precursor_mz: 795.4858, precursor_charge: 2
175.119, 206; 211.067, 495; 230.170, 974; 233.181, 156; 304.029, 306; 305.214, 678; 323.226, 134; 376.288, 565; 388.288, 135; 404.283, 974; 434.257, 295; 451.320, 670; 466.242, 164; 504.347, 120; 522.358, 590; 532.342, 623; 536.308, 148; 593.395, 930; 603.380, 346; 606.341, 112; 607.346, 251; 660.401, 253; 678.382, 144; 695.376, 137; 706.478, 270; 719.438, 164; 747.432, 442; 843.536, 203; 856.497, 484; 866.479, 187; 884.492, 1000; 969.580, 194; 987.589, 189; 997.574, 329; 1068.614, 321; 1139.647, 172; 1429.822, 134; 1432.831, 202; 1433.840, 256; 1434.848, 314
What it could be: {"[TMTpro]-VQAGSHIAAK[TMTpro]": "99%"}
Modified residues: a TMTpro tag on the N-terminus and a TMTpro tag on K10
Calculated mass: 1588.9546 Da
Backbone bonds with an ion: 9 of 9
Taxon: Rattus norvegicus
Precursor neutral mass: 1588.957 Da
Cleavage: one end was not made by the enzyme
Residues whose order the peaks leave open: none
Matched peaks: 305.214: tag ion, 376.288: a1, 404.283: b1, 451.320: y1, 504.347: a2, 522.358: y2, 532.342: b2, 593.395: y3, 603.380: b3, 660.401: b4, 706.478: y4, 719.438: a5, 747.432: b5, 843.536: y5, 856.497: a6, 866.479: b6-H2O, 884.492: b6, 969.580: y7-H2O, 987.589: y7, 997.574: b7, 1068.614: b8, 1139.647: b9

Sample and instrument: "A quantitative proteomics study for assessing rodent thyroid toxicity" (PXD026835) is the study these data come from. The sample under study is from Rattus norvegicus. The enzyme used for digestion was trypsin. Run on Q Exactive HF, fragmented with HCD.